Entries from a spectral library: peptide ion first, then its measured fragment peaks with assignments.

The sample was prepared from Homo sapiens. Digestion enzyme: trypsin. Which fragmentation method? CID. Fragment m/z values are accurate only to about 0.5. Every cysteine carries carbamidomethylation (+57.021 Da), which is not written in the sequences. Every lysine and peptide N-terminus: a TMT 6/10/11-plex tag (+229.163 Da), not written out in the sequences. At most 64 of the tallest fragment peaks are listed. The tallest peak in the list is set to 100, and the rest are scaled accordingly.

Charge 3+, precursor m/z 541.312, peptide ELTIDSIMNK
(230.27,4)
(276.22,5)
(287.82,2)
(302.83,3)
(311.40,21) y(3)(2+)
(334.95,3)
(350.36,5)
(376.35,16) y(1)
(377.36,3) y(1)+i
(415.35,3)
(432.94,3)
(435.84,5)
(439.26,4)
(444.95,10) b(6)(2+)
(469.15,4)
(473.38,8)
(474.36,3)
(478.39,7)
(487.43,8)
(489.54,9)
(490.34,52) y(2)
(491.44,13) y(2)+i
(492.44,100) b(7)-H2O(2+)
(493.29,9)
(496.90,5)
(501.39,67) b(7)(2+)
(502.32,5)
(508.14,3)
(509.86,3)
(513.10,3)
(518.82,5)
(521.53,3)
(522.96,5)
(523.90,5)
(524.95,16)
(525.84,4)
(529.69,10)
(531.12,3)
(532.10,11)
(532.86,11)
(535.46,15) prec-H2O(3+)
(566.92,42) b(8)(2+)
(567.82,7)
(573.42,12) b(3)
(574.36,3) b(3)+i
(604.37,15) y(3)-NH3
(605.35,5) y(3)-NH3+i
(621.37,50) y(3)
(622.30,15) y(3)+i
(623.52,7)
(624.45,6)
(632.41,3) y(9)(2+)
(644.40,7)
(721.39,3)
(801.46,4) b(5)
(807.43,17)
(864.54,7)
(870.48,14) b(6)-H2O
(871.49,7) b(6)-H2O+i
(888.49,10) b(6)
(889.62,5) b(6)+i
(983.63,3) b(7)-H2O
(1001.61,17) b(7)
(1002.61,9) b(7)+i
Chance of being right: 0.99

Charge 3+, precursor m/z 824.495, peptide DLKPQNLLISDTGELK
(345.32,23) b(1)
(376.33,16) y(1)
(578.05,20) b(6)(2+)
(620.50,17)
(634.60,61) b(7)(2+)
(643.62,15)
(651.42,18)
(675.46,19) y(4)
(690.91,79) b(8)(2+)
(691.57,42)
(725.22,83)
(726.04,30)
(734.12,18)
(746.69,45)
(747.60,89) b(9)(2+)
(748.53,14)
(758.58,23)
(771.88,29)
(776.46,39) y(5)
(777.48,18) y(5)+i
(780.14,71)
(780.96,18)
(781.88,20)
(789.76,27)
(790.83,20)
(792.69,17)
(793.66,14)
(794.71,33)
(797.82,47)
(798.69,32)
(799.74,33)
(801.75,39)
(802.56,64)
(803.48,21)
(804.27,14)
(806.54,58)
(807.47,38)
(811.30,16)
(812.12,16)
(813.13,36)
(815.63,100) b(3)
(816.56,14) b(3)+i
(818.63,13) prec-H2O(3+)
(848.66,63) b(11)(2+)
(891.56,19) y(6)
(898.86,14)
(899.58,20)
(900.64,14)
(903.37,24)
(918.57,15) b(13)-H2O(2+)
(957.57,14)
(978.52,47) y(7)
(979.51,19) y(7)+i
(992.21,28) b(14)(2+)
(1048.62,17) b(15)(2+)
(1064.48,16) y(15)(2+)
(1091.65,33) y(8)
(1092.73,16) y(8)+i
(1157.90,36)
(1158.92,15)
(1176.63,15)
(1215.65,20)
(1285.80,14)
(1286.77,22)
Chance of being right: 0.99